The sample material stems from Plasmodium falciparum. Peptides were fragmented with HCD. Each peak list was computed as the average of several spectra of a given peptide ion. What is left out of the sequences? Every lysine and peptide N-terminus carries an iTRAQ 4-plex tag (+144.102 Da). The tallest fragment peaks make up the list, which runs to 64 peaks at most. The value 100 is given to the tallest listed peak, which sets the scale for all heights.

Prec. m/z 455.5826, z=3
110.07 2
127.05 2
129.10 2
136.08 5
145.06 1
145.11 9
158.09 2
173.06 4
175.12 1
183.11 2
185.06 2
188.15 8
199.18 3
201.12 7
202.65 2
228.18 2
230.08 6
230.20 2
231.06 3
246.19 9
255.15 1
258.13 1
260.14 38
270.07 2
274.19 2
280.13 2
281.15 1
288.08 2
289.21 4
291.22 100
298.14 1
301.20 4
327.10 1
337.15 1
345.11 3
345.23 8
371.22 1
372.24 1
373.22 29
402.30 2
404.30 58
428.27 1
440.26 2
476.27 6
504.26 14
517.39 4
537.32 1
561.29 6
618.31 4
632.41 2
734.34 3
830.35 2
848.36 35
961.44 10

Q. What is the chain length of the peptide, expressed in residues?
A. The peptide has 10 residues.

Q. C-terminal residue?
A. K (lysine).

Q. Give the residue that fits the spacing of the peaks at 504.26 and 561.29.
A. Spacing 57.03 -> glycine (G), residue mass 57.02.

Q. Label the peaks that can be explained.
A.
ion	m/z
internal GD-CO	145.06
cleaved tag	145.11
internal GD	173.06
y2++	202.65
internal GGD	230.08
internal DD	231.06
b1	260.14
y1-NH3	274.19
internal GDD	288.08
y1	291.22
internal GGDD	345.11
a2	345.23
b2	373.22
y2	404.30
a3	476.27
b3	504.26
y3	517.39
b4	561.29
b5	618.31
y4	632.41
b7-H2O	830.35
b7	848.36
b8	961.44

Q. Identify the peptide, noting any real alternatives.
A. DLMGGDDLIK, 0.99

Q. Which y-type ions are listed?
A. y1, y2, y3 and y4.

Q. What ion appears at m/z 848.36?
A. Ion b7 is the peak at m/z 848.36: the first 7 residues (DLMGGDD), charge 1+.

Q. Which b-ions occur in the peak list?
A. b1, b2, b3, b4, b5, b7 and b8.